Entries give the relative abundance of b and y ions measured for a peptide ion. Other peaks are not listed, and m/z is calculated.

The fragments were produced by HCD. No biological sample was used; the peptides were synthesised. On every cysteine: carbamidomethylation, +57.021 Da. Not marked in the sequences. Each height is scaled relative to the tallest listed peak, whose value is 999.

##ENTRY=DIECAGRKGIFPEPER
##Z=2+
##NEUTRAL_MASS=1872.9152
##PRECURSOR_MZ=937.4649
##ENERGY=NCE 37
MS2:
175.1190 : 810 "y1"
229.1183 : 216 "b2"
358.1609 : 97 "b3"
401.2143 : 999 "y3"
518.1915 : 36 "b4"
614.8435 : 45 "y10^2"
627.3097 : 279 "y5"
678.8727 : 50 "y12^2"
758.8881 : 284 "y13^2"
774.3781 : 229 "y6"
802.3512 : 83 "b7"
823.4094 : 55 "y14^2"
879.9514 : 642 "y15^2"
887.4622 : 62 "y7"
930.4462 : 44 "b8"
944.4836 : 328 "y8"
987.4677 : 39 "b9"
1072.5786 : 280 "y9"
1100.5518 : 46 "b10"
1247.6201 : 60 "b11"
1473.7155 : 94 "b13"

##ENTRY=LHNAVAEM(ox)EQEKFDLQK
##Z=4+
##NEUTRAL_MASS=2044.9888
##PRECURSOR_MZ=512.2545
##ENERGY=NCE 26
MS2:
147.1128 : 91 "y1"
218.6188 : 13 "b4^2"
251.1503 : 136 "b2"
268.1530 : 48 "b5^2"
275.1714 : 13 "y2"
303.6715 : 19 "b6^2"
365.1932 : 120 "b3"
388.2554 : 68 "y3"
389.7265 : 11 "y6^2"
436.2303 : 717 "b4"
480.8940 : 20 "y11^3"
503.2824 : 97 "y4"
504.5731 : 158 "y12^3"
518.2771 : 37 "y8^2"
535.2987 : 299 "b5"
561.2749 : 12 "y14^3"
582.7984 : 128 "y9^2"
606.3358 : 159 "b6"
650.3508 : 53 "y5"
656.3161 : 420 "y10^2"
720.8374 : 402 "y11^2"
735.3784 : 38 "b7"
756.3560 : 999 "y12^2"
778.4457 : 19 "y6"
1164.5895 : 19 "y9"

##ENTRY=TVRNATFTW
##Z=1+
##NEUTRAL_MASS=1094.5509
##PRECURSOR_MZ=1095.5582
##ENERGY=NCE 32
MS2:
306.1448 : 409 "y2"
357.2245 : 999 "b3"
471.2674 : 666 "b4"
790.4206 : 408 "b7"
891.4683 : 603 "b8"
895.4421 : 323 "y7"

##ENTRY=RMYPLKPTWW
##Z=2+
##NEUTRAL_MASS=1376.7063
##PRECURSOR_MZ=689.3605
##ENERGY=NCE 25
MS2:
205.0972 : 97 "y1"
391.1765 : 270 "y2"
443.7520 : 23 "b7^2"
451.2122 : 241 "b3"
494.2758 : 45 "b8^2"
587.3155 : 659 "b9^2"
589.2769 : 636 "y4"
661.3490 : 172 "b5"
717.3719 : 65 "y5"
789.4440 : 999 "b6"
886.4968 : 48 "b7"
927.5087 : 49 "y7"
987.5444 : 127 "b8"

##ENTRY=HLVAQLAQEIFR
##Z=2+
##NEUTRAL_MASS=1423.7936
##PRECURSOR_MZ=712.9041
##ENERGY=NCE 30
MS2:
175.1190 : 51 "y1"
251.1503 : 960 "b2"
322.1874 : 40 "y2"
350.2187 : 259 "b3"
421.2558 : 108 "b4"
431.2507 : 2 "b8^2"
435.2714 : 46 "y3"
495.7720 : 3 "b9^2"
538.2984 : 3 "y9^2"
549.3143 : 84 "b5"
564.3140 : 32 "y4"
644.3746 : 13 "y11^2"
662.3984 : 75 "b6"
692.3726 : 67 "y5"
733.4355 : 31 "b7"
763.4097 : 212 "y6"
861.4941 : 15 "b8"
876.4938 : 175 "y7"
990.5367 : 29 "b9"
1004.5524 : 189 "y8"
1075.5895 : 550 "y9"
1103.6207 : 20 "b10"
1174.6578 : 999 "y10"
1250.6892 : 9 "b11"
1287.7419 : 188 "y11"

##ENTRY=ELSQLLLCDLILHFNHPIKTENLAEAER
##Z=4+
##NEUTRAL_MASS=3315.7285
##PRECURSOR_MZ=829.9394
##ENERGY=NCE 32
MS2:
175.1190 : 415 "y1"
243.1339 : 496 "b2"
375.1987 : 167 "y3"
458.2245 : 147 "b4"
504.2412 : 134 "y4"
571.3086 : 212 "b5"
575.2784 : 224 "y5"
580.7990 : 190 "y10^2"
673.6851 : 101 "y17^3"
684.3926 : 77 "b6"
685.8674 : 547 "y12^2"
688.3624 : 103 "y6"
711.3798 : 127 "y18^3"
749.0745 : 156 "y19^3"
754.3968 : 137 "y13^2"
787.4167 : 139 "y20^3"
797.4767 : 78 "b7"
802.4053 : 327 "y7"
811.4183 : 203 "y14^2"
840.7603 : 739 "y21^3"
878.4550 : 999 "y22^3"
884.9525 : 330 "y15^2"
916.1497 : 712 "y23^3"
931.4479 : 180 "y8"
953.4819 : 776 "y16^2"
953.8444 : 162 "y24^3"
996.5306 : 93 "y25^3"
1010.0240 : 729 "y17^2"
1025.5413 : 136 "y26^3"
1032.4956 : 403 "y9"
1066.5660 : 440 "y18^2"
1123.1080 : 225 "y19^2"
1160.5906 : 250 "y10"
1180.6215 : 244 "y20^2"
1260.6368 : 453 "y21^2"
1317.1788 : 187 "y22^2"
1370.7274 : 314 "y12"
1371.7360 : 154 "b23^2"

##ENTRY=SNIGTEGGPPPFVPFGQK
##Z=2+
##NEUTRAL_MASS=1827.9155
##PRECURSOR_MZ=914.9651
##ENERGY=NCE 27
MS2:
147.1128 : 22 "y1"
202.0822 : 210 "b2"
275.1714 : 15 "y2"
315.1663 : 54 "b3"
332.1928 : 69 "y3"
372.1878 : 34 "b4"
473.2354 : 37 "b5"
479.2613 : 22 "y4"
508.7818 : 11 "y9^2"
557.3082 : 97 "y10^2"
576.3140 : 999 "y5"
585.8190 : 7 "y11^2"
602.2780 : 39 "b6"
614.3297 : 4 "y12^2"
659.2995 : 21 "b7"
675.3824 : 86 "y6"
678.8510 : 4 "y13^2"
716.3210 : 59 "b8"
729.3748 : 5 "y14^2"
757.8856 : 22 "y15^2"
813.3737 : 18 "b9"
814.4276 : 51 "y16^2"
822.4509 : 9 "y7"
910.4265 : 10 "b10"
919.5036 : 86 "y8"
1007.4792 : 4 "b11"
1016.5564 : 160 "y9"
1113.6091 : 485 "y10"
1154.5476 : 26 "b12"
1170.6306 : 144 "y11"
1227.6521 : 261 "y12"
1253.6161 : 90 "b13"
1356.6947 : 90 "y13"
1457.7423 : 32 "y14"
1497.7373 : 11 "b15"
1514.7638 : 65 "y15"

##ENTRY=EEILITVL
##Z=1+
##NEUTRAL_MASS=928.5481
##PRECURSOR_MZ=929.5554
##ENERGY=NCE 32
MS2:
132.1019 : 11 "y1"
231.1703 : 54 "y2"
259.0925 : 677 "b2"
332.2180 : 16 "y3"
372.1765 : 999 "b3"
485.2606 : 353 "b4"
598.3447 : 33 "b5"
699.3923 : 20 "b6"

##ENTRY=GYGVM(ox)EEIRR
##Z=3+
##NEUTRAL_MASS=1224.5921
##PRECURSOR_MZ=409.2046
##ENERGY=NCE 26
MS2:
175.1190 : 31 "y1"
221.0921 : 60 "b2"
222.6557 : 21 "y3^2"
278.1135 : 19 "b3"
287.1770 : 14 "y4^2"
351.6983 : 14 "y5^2"
425.2160 : 97 "y6^2"
444.3041 : 12 "y3"
474.7502 : 57 "y7^2"
503.2609 : 999 "y8^2"
573.3467 : 4 "y4"
584.7926 : 10 "y9^2"
702.3893 : 2 "y5"
849.4247 : 7 "y6"

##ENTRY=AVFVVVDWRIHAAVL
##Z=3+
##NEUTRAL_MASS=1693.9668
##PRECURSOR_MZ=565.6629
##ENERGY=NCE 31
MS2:
132.1019 : 202 "y1"
171.1128 : 999 "b2"
231.1703 : 92 "y2"
318.1812 : 175 "b3"
417.2496 : 58 "b4"
483.2876 : 92 "y8^2"
510.3035 : 69 "y5"
590.3353 : 77 "y10^2"
639.8695 : 466 "y11^2"
689.4037 : 278 "y12^2"
697.3906 : 318 "b12^2"
762.9379 : 437 "y13^2"
965.5679 : 96 "y8"
1080.5948 : 117 "y9"
1179.6633 : 92 "y10"
1278.7317 : 65 "y11"

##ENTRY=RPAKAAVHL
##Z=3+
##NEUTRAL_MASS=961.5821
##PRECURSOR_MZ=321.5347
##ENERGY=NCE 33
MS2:
132.1019 : 89 "y1"
254.1611 : 511 "b2"
269.1608 : 999 "y2"
325.1983 : 453 "b3"
368.2292 : 80 "y3"
439.2664 : 143 "y4"
453.2932 : 233 "b4"
595.3674 : 119 "b6"

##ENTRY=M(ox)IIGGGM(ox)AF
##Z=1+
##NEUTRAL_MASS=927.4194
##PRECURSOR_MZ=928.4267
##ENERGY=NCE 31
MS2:
237.1234 : 67 "y2"
261.1267 : 972 "b2"
374.2108 : 999 "b3"
384.1588 : 180 "y3"
431.2323 : 97 "b4"
441.1802 : 148 "y4"
488.2537 : 84 "b5"
498.2017 : 69 "y5"
545.2752 : 191 "b6"
555.2231 : 490 "y6"
668.3073 : 640 "y7"
692.3106 : 286 "b7"
763.3477 : 143 "b8"

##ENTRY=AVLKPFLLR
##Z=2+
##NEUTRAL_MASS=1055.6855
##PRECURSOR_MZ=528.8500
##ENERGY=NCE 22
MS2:
171.1128 : 306 "b2"
175.1190 : 135 "y1"
284.1969 : 682 "b3"
288.2030 : 14 "y2"
323.2078 : 13 "y5^2"
387.2552 : 145 "y6^2"
401.2871 : 10 "y3"
412.2918 : 40 "b4"
443.7973 : 211 "y7^2"
548.3555 : 11 "y4"
645.4083 : 999 "y5"
769.4971 : 10 "b7"
882.5811 : 41 "b8"
886.5873 : 182 "y7"